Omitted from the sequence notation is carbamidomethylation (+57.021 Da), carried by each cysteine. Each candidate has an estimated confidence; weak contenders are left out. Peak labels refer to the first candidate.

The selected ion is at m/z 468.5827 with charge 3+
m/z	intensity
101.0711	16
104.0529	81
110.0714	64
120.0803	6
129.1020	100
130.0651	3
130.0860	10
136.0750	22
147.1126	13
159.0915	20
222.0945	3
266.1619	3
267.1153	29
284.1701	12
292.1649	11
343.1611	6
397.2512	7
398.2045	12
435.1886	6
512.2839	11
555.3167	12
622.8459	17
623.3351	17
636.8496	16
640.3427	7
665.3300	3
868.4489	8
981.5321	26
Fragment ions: 101.0711 Q immonium, 104.0529 M immonium, 110.0714 H immonium, 129.1020 y1-H2O+, 130.0860 y1-NH3+, 136.0750 Y immonium, 147.1126 y1+, 266.1619 y2-H2O+, 267.1153 a2+, 284.1701 y2+, 292.1649 int. YK, 343.1611 int. VQD, 397.2512 y3+, 512.2839 y4+, 555.3167 y9++, 636.8496 y10++, 640.3427 y5+, 665.3300 b5+, 868.4489 y7+, 981.5321 y8+
Sequences that fit: {"MYKLEVQDLHK": "99%"}
Molecular formula: C63H102N16O18S; Intensity explained: 84%; Cleavages seen: 10 of 10; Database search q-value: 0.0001; Protein: Histidine lysine / arginine / ornithine ABC transporter-ATP binding subunit (hisP, Q88EI0); Species: Pseudomonas putida; Neutral mass: 1402.726 Da; Order not shown by the fragments: none

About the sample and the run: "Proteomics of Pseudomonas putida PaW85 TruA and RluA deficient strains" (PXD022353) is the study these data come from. The sample comes from Pseudomonas putida KT2440. Recorded for this sample: strain: PaW85 (KT2440 isogenic); material: whole cells; genotype: truA deletion; medium: M9 glucose + casamino acids; time: mid-log phase. The enzyme used for digestion was trypsin. These spectra were measured on LTQ Orbitrap XL.